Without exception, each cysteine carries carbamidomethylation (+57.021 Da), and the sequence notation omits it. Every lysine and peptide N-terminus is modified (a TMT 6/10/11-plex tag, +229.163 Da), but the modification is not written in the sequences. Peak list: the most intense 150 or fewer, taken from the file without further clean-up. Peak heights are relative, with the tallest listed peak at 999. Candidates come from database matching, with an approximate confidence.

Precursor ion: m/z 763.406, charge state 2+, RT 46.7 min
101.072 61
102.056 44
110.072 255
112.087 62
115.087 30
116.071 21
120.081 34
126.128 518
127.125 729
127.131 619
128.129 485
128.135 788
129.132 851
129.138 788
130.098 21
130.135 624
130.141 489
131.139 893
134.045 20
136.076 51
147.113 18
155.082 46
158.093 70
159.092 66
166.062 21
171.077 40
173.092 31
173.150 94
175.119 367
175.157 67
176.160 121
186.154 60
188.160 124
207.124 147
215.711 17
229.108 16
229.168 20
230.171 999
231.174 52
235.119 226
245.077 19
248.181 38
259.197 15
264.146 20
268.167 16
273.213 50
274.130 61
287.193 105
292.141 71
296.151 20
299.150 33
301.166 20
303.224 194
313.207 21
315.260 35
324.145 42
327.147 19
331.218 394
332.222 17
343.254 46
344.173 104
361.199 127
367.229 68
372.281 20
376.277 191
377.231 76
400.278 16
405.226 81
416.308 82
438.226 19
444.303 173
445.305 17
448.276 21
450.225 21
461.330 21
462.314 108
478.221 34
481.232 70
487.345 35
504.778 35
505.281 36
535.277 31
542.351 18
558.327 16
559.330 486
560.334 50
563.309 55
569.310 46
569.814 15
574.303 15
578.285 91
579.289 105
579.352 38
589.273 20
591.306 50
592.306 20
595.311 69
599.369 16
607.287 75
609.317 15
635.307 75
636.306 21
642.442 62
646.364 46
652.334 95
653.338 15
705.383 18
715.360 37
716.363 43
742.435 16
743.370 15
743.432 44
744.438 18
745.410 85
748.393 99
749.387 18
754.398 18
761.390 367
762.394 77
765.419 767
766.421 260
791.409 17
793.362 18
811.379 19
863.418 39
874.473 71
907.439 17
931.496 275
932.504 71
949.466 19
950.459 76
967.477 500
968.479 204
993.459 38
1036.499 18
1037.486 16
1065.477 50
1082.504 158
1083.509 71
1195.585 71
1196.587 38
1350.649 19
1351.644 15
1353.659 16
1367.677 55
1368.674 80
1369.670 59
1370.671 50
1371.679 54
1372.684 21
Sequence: TLN(deam)SDLGPHWR (99%)
Modified residues: deamidation on N3; Elemental formula: C65[13C]4H105N18[15N]O20; Protein: Atypical kinase COQ8A, mitochondrial (Coq8a, Q60936); Species: Mus musculus
Ions assigned: 175.119 = y1; 361.199 = y2; 595.311 = y4; 652.334 = y5; 765.419 = y6; 967.477 = y8; 1082.504 = y9; 1195.585 = y10; 331.218 = b1; 444.303 = b2; 559.330 = b3; 646.364 = b4; 761.390 = b5; 874.473 = b6; 931.496 = b7; 158.093 = y1-17; 344.173 = y2-17; 481.232 = y3-17; 578.285 = y4-17; 635.307 = y5-17; 748.393 = y6-17; 863.418 = y7-17; 949.466 = y8-18; 1065.477 = y9-17; 574.303 = b9-18(2+); 303.224 = a1; 416.308 = a2; 754.398 = p-18(2+); 155.082 = GP internal; 207.124 = PH-28 internal; 235.119 = PH internal; 268.167 = LGP internal; 292.141 = GPH internal; 296.151 = HW-28 internal; 324.145 = HW internal; 405.226 = LGPH internal; 478.221 = GPHW internal; 110.072 = imm(H); 112.087 = imm(R-17); 159.092 = imm(W); 230.171 = whole tag; 126.128 = tag reporter; 127.125 = tag reporter; 127.131 = tag reporter; 128.129 = tag reporter; 128.135 = tag reporter; 129.132 = tag reporter; 129.138 = tag reporter; 130.135 = tag reporter; 130.141 = tag reporter; 131.139 = tag reporter; 231.174 = whole tag 13C; 332.222 = b1 13C; 445.305 = b2 13C; 560.334 = b3 13C; 636.306 = y5-17 13C; 653.338 = y5 13C; 762.394 = b5 13C; 766.421 = y6 13C; 932.504 = b7 13C; 968.479 = y8 13C; 1083.509 = y9 13C; 1196.587 = y10 13C

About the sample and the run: This one is from Mus musculus. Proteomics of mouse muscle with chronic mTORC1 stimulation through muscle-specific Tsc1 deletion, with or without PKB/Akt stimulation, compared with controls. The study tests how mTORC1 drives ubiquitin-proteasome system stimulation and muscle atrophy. Conditions of this sample: material: skeletal muscle. The proteins were cleaved with trypsin. Spectra from Q Exactive HF.